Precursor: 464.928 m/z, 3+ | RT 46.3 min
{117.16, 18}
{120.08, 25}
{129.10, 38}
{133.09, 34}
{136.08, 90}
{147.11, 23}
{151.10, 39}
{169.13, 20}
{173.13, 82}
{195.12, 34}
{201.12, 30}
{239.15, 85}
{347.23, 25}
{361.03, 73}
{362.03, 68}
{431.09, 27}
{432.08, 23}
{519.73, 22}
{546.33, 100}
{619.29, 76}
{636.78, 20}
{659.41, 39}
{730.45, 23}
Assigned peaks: y1 = 147.11 | y3 = 347.23 | y5 = 546.33 | y6 = 659.41 | y7 = 730.45 | b2 = 201.12 | y1-H2O = 129.10 | a2 = 173.13 | Y immonium = 136.08
Candidates, best first:
  TVVAEYAIAQSLK 0.99
PTMs: none | Formula: C63H105N15O20 | Theoretical neutral mass: 1391.7660 Da | Cleavages seen: 6 of 12 | Neutral mass: 1391.762 Da

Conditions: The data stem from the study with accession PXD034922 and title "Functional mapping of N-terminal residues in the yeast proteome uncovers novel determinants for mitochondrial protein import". Sample: Saccharomyces cerevisiae. Experimental condition: strain: BY4741; material: cells; genotype: MAK3-protein A tagged; treatment: bait Mak3p (NatC); extract: IgG affinity purification of translating ribosomes (sel-TRAP). Digest: trypsin. Mass spectrometer: Q Exactive. Fragmentation method: HCD.